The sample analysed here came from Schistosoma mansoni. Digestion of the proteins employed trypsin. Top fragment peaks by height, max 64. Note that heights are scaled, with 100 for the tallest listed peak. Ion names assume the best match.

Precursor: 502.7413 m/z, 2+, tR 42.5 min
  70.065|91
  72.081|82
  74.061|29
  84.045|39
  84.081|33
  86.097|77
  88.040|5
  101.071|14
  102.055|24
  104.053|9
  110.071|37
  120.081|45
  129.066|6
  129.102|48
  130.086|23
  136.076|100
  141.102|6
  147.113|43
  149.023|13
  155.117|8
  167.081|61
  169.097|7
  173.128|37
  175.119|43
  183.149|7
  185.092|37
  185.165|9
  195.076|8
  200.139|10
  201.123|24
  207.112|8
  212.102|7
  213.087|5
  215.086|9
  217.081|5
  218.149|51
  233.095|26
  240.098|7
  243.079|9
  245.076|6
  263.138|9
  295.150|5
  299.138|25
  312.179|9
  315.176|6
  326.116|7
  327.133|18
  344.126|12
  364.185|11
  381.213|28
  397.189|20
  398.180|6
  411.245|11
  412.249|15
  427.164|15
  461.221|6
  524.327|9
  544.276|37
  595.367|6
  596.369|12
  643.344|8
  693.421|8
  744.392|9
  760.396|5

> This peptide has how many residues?
8 residues.

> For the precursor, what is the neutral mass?
1003.468 Da. Working: subtract the proton mass 1.00728 from the m/z, then multiply by 2.

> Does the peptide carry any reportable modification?
No modifications to list.

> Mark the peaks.
y1 +K 147.11
y2 +A 218.15
y3 +Y 381.21
y4 +Y 544.28
y5 +V 643.34
y6 +T 744.39
y1-H2O 129.10
y1-NH3 130.09
y2-H2O 200.14
y2-NH3 201.12
y3-NH3 364.19
b2-H2O 243.08
b3-H2O 344.13
a1 102.06
a2 233.10
imm. V 72.08
imm. T 74.06
imm. E-H2O 84.05
imm. K-NH3 84.08
imm. M 104.05
imm. Y 136.08

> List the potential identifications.
EMTVYYAK [0.99]

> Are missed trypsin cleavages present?
There are none.